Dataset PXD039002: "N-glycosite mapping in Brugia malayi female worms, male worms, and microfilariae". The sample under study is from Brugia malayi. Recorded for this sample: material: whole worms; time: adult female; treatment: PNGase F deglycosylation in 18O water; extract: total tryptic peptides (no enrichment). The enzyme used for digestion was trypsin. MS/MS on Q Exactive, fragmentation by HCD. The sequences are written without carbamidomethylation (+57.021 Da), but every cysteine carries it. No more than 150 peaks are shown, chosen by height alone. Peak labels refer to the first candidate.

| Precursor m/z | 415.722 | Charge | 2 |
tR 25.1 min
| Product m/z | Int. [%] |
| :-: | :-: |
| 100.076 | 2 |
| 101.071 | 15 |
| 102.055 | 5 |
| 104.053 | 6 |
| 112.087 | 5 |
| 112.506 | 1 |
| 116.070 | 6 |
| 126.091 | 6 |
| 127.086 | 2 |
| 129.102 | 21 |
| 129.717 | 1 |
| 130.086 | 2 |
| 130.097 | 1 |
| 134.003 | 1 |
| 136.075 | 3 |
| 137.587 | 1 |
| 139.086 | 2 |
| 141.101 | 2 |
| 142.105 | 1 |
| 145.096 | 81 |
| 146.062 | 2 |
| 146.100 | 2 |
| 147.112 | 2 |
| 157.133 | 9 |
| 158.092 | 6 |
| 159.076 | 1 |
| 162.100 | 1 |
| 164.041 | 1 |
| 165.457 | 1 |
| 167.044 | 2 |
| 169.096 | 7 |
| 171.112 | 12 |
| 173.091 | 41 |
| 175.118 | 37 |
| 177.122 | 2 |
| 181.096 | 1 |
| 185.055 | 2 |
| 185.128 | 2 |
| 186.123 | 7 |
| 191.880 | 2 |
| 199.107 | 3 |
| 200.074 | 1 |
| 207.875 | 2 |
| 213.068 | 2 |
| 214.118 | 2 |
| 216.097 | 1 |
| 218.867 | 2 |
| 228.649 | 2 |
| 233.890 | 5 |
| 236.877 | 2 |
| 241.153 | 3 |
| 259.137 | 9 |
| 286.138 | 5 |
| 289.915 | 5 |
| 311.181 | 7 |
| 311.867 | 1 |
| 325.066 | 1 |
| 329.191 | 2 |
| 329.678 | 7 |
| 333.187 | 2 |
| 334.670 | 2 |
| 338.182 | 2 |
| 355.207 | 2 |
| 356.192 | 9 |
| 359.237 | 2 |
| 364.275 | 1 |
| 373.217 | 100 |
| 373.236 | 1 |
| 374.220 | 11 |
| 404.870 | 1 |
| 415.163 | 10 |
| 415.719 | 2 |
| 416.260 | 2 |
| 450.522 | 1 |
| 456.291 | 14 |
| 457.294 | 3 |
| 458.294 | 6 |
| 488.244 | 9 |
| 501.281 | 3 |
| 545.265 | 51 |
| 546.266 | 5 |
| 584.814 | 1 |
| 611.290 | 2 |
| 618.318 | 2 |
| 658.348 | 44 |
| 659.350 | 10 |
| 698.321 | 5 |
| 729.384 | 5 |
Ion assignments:
112.087: imm R-NH3
145.096: a2
146.100: a2 isotope
157.133: internal AI-CO
158.092: y1-NH3
171.112: internal IG
173.091: b2
175.118: y1
181.096: internal PT-H2O
185.128: internal AI
199.107: internal PT
259.137: y2-NH3
286.138: internal IGD
329.678: y6 2+
355.207: y3-H2O
356.192: y3-NH3
373.217: y3
374.220: y3 isotope
415.719: prec 2+
488.244: y4
545.265: y5
546.266: y5 isotope
658.348: y6
659.350: y6 isotope
729.384: y7
Proposed sequence: TAIGDPTR
Probability correct: 99%
Alternatives: none close
PTMs: none
Calculated monoisotopic mass: 829.4294 Da
Bond coverage: 6 of 7
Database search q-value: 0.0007
Precursor neutral mass: 829.429 Da
Order taken from the database: P6-T7